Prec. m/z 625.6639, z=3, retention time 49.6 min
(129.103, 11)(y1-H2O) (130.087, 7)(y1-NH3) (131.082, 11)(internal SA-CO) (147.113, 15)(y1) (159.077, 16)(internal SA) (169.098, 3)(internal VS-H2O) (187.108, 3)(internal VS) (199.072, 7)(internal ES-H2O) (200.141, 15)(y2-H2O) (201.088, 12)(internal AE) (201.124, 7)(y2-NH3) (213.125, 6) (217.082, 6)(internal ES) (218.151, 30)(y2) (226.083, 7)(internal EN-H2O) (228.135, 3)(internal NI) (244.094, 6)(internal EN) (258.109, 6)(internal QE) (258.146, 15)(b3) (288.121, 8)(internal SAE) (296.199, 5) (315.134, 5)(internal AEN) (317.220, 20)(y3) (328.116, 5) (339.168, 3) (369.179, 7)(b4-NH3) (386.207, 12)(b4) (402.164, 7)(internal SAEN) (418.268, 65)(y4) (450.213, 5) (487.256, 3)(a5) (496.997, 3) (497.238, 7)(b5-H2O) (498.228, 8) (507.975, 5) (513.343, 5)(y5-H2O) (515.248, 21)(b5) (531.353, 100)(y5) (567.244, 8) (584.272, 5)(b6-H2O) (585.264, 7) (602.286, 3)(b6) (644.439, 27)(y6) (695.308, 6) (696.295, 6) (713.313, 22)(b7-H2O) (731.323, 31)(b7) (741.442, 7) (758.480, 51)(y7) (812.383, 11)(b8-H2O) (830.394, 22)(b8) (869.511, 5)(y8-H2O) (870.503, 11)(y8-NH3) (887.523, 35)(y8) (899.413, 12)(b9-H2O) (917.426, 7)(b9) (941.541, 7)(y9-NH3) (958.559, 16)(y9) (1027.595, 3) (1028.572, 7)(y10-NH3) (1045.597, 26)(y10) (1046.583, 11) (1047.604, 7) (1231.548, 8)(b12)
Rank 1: SGLQESEVSAENILTVAK
Confidence: 99%
Other contenders: none
Molecular formula: C79H135N21O31
Calculated monoisotopic mass: 1873.9633 Da
Bonds covered: 15 of 17
From protein: WASH complex subunit 3 (WASHC3, Q9Y3C0)
Protein positions: 115-132
Precursor neutral mass: 1873.970 Da

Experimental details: The sample was sourced from Homo sapiens. The data were collected using HCD fragmentation.